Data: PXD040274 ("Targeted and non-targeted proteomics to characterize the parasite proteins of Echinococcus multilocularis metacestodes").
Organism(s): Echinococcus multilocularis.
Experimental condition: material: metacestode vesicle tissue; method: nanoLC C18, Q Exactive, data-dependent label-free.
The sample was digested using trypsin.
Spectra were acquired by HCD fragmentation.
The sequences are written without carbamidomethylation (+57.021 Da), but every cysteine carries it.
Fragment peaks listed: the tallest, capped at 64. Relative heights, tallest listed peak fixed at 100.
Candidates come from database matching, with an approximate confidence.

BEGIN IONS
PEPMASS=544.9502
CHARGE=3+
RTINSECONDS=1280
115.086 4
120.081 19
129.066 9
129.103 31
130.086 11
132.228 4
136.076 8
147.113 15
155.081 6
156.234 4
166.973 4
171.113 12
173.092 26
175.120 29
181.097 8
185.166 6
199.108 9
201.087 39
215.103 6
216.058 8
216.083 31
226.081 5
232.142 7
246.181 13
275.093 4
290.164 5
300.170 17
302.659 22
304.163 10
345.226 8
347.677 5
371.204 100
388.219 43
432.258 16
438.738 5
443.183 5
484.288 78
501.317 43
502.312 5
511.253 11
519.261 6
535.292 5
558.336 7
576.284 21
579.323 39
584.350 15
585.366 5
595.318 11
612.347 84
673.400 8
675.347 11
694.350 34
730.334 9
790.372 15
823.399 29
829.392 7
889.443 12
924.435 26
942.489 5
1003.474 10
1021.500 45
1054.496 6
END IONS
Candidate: RVDIQPTEDFKER
Probability: 0.99
Mods: none
Molecular formula: C70H113N21O24
Theoretical neutral mass: 1631.8267 Da
Precursor mass error: +1.2 ppm
Matched intensity: 55%
Cleavages seen: 10 of 12
Protein match: Glutamate dehydrogenase (A0A068Y8H1)
Position in protein: 448-460
Protein's organism: Echinococcus multilocularis
Stretches of unproven order: R1-D3
Matched peaks: b3 (371.204) | b5 (612.347) | b4 (484.288) | y8 (1021.500) | y4 (579.323) | y5 (694.350) | y6 (823.399) | y1 (175.120) | y7 (924.435) | b2-NH3++ (120.081) | y3 (432.258) | a5 (584.350) | int(PT-CO) (171.113) | b5-NH3 (595.318) | y8++ (511.253) | y8-H2O (1003.474) | y2 (304.163) | int(PT) (199.108) | int(PT-H2O) (181.097) | int(VD) (215.103) | y5++ (347.677) | y4++ (290.164)